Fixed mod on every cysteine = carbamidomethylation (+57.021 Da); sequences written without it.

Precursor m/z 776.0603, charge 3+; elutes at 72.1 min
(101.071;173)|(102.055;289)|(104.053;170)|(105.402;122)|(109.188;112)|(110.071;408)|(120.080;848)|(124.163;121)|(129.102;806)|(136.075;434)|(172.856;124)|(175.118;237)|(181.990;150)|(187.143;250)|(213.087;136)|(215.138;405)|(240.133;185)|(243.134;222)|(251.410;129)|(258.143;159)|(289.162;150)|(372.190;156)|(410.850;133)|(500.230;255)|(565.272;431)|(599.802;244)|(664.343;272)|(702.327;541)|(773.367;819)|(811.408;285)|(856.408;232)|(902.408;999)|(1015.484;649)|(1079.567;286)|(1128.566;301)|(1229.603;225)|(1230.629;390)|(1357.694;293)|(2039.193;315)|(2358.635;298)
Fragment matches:
175.12  y1
289.16  y2
565.27  y4
702.33  y5
773.37  y6
902.41  y7
1015.48  y8
1128.57  y9
1229.60  y10
1357.69  y11
500.23  b4
856.41  b7
599.80  b10++
187.14  internal-TL-CO
215.14  internal-TL
240.13  internal-EK-H2O
243.13  internal-EL
258.14  internal-EK
101.07  imm Q
102.06  imm E
110.07  imm H
120.08  imm F
Shortlist:
* [+27.9949]-VEKDLNELQTLIEAHFENR (confidence 0.85)
Formula: C101H160N28O35; Monoisotopic mass: 2325.1601 Da; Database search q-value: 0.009; Source protein: Troponin T, cardiac muscle (Tnnt2, P50752); Location: 108-126; Measured neutral mass: 2325.159 Da; Residues whose order the peaks leave open: V1-D4, L5-E7, F16-E17

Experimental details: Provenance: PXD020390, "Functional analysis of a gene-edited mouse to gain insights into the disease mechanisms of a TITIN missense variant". Sample species: Mus musculus. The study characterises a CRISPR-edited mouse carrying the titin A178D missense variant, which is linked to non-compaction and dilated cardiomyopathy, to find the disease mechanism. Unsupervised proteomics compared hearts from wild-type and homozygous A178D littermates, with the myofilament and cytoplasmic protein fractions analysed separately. Experimental condition: material: heart. Proteolysis was carried out with trypsin. Acquisition instrument: Q Exactive.